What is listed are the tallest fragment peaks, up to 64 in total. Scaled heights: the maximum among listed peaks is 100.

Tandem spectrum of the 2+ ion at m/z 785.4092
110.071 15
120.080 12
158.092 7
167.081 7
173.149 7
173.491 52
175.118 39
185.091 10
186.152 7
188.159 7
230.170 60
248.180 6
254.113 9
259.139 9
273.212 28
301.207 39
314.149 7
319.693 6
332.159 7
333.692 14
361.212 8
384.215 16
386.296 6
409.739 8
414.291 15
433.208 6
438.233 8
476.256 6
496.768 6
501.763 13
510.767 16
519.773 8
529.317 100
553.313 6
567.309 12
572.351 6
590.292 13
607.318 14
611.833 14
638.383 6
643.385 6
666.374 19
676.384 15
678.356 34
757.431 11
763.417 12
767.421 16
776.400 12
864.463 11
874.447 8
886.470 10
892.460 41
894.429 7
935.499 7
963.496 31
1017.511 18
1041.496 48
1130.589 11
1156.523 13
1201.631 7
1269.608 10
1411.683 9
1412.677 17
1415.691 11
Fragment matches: {"529.32": "b3+", "230.17": "intact tag", "1041.50": "y9+", "892.46": "b6+", "175.12": "y1+", "301.21": "b1+", "678.36": "y6+", "963.50": "b7+", "273.21": "a1+", "414.29": "b2+", "676.38": "b4+", "607.32": "y5+", "1156.52": "y10+", "590.29": "y5-NH3+", "776.40": "precursor-H2O++", "120.08": "imm(F)", "763.42": "b5+", "864.46": "a6+", "1269.61": "y11+", "185.09": "int PS", "259.14": "y2-NH3+", "874.45": "b6-H2O+", "158.09": "y1-NH3+", "167.08": "int PS-H2O", "314.15": "int PSF-H2O", "332.16": "int PSF", "894.43": "y8+", "935.50": "a7+", "386.30": "a2+", "433.21": "int PSFT"}
Best candidate: [+229.1629]-ALDFSEAPSFTR (0.99)
Modified residues: a TMT 6/10/11-plex tag on the N-terminus; Formula: C68[13C]4H109N16[15N]O22; Bonds covered: 8 of 11; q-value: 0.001

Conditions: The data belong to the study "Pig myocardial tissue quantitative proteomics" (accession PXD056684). The sample derives from Sus scrofa domesticus. Conditions of this sample: strain: Large White; material: myocardial tissue. For digestion, trypsin was used. How were the spectra acquired? On Orbitrap Fusion, using HCD.